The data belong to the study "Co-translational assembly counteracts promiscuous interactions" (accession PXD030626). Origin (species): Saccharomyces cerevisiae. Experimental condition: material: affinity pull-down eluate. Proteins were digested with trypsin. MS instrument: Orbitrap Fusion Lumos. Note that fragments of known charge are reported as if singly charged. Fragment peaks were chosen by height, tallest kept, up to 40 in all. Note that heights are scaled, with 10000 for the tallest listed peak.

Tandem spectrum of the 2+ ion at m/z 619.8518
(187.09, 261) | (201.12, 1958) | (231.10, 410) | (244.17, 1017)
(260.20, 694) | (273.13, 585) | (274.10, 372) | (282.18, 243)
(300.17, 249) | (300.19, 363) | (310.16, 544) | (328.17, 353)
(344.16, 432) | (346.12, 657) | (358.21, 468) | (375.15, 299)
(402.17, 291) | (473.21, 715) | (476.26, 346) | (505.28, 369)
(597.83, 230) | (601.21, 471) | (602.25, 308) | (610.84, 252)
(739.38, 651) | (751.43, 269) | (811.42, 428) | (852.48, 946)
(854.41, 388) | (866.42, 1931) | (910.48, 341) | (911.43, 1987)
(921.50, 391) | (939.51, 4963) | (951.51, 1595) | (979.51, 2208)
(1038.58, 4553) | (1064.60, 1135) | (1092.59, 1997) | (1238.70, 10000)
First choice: SLVSTLENILK plus a sodium ion in place of a proton (+21.982 Da), site not determined
Probability: 90%
Other contenders: none in contention
Neutral mass: 1237.689 Da
Matched peaks:
1238.70: precursor
939.51: y8
1038.58: y9
979.51: b9
1092.59: b10
201.12: b2
866.42: b8
951.51: a9
1064.60: a10
852.48: y7
260.20: y2
921.50: y8-H2O
300.19: b3
751.43: y6
610.84: precursor-H2O++
282.18: b3-H2O